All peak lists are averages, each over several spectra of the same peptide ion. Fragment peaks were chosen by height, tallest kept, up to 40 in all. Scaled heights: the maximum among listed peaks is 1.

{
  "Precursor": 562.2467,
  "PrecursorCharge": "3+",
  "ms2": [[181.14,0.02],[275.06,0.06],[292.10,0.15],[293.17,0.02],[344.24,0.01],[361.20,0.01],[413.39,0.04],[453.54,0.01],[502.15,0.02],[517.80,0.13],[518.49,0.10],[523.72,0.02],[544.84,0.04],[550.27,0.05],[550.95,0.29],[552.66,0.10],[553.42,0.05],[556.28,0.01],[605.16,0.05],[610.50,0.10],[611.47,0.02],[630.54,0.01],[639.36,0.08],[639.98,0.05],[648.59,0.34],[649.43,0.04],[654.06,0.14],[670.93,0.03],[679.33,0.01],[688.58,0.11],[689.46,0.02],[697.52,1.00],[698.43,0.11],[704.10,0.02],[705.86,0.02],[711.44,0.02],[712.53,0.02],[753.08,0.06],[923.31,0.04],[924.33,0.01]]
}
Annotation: 923.31 is y7; 610.50 is y10²⁺ +PAK; 654.06 is y11²⁺ +S; 697.52 is y12²⁺ +S; 292.10 is b2 +YQ; 413.39 is y7-H3PO4²⁺; 552.66 is y9-H2O²⁺; 648.59 is y12-H3PO4²⁺; 275.06 is b2-NH3; 639.36 is b12-H3PO4²⁺; 688.58 is b12²⁺ or y12-H2O²⁺; 924.33 is y7 isotope
Proposed peptides:
- YQSSPAKPDS[Phospho]SFYK (confidence 55%)
- YQSSPAKPDSS[Phospho]FYK (confidence 40%)

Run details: Organism of origin: Plasmodium falciparum. Fragmentation by CID. Expect fragment mass errors of up to 0.5 m/z.